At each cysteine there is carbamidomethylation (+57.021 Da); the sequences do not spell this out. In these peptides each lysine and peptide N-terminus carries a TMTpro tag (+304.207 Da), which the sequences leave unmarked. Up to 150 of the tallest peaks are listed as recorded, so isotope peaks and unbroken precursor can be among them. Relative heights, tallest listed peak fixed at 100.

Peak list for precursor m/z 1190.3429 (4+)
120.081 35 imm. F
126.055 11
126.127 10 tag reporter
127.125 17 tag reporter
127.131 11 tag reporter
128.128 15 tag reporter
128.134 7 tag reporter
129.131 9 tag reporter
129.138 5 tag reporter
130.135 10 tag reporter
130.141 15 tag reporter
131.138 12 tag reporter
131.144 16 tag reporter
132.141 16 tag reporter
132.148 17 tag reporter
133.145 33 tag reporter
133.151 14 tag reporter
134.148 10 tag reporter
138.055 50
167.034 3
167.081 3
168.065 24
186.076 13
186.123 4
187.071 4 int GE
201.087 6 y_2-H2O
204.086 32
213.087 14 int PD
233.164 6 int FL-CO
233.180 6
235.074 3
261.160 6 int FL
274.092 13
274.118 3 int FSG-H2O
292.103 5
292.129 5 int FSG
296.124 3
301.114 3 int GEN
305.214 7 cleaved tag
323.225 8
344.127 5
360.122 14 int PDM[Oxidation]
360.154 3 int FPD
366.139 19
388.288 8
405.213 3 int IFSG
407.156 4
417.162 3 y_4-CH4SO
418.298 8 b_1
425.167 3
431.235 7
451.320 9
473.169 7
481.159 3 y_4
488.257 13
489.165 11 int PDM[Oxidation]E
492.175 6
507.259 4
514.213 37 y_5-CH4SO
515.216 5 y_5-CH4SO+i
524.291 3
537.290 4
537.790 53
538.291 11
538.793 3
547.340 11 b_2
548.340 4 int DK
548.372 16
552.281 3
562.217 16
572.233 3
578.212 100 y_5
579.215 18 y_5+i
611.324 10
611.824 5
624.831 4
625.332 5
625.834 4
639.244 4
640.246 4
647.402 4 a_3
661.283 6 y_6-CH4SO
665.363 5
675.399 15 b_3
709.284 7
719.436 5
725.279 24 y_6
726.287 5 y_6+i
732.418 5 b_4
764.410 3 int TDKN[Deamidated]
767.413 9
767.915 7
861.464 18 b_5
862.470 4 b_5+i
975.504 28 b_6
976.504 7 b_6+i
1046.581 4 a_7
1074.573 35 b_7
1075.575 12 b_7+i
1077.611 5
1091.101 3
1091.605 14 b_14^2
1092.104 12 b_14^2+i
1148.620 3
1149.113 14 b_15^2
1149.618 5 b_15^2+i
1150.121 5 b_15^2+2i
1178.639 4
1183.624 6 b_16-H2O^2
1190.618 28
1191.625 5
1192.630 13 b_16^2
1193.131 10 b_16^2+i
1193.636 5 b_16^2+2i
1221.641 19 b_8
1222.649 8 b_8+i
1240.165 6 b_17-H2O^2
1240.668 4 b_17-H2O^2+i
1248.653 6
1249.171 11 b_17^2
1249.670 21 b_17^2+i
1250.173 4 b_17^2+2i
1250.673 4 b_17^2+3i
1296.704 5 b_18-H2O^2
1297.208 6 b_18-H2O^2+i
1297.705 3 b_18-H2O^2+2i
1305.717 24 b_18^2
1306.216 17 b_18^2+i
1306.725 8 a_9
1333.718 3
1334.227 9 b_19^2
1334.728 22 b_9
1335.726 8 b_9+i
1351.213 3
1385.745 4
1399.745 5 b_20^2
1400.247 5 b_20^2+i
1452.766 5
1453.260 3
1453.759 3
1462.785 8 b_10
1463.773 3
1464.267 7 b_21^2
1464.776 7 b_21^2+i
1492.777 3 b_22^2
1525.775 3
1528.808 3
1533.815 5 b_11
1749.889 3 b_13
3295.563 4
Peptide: LEQGENVFLQATDKN[Deamidated]SLLGMEGANSIFSGFLLFPDM[Oxidation]EA
Estimated confidence: 95%
Could also be: none close
Mods: deamidation on N15 and oxidation on M36; Calculated mass: 4757.3742 Da; Precursor error: -6.7 ppm; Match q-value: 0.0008; Source protein: Complement C1q subcomponent subunit B (C1QB, P02746); Organism: Homo sapiens; Neutral mass: 4757.342 Da; Order not fixed by the main ion series: T12-D13, A23-L32, D35-A38

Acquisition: Sampled organism(s): Homo sapiens. Proteins were digested with trypsin. Fragmentation by HCD; spectra measured on Orbitrap Exploris 480.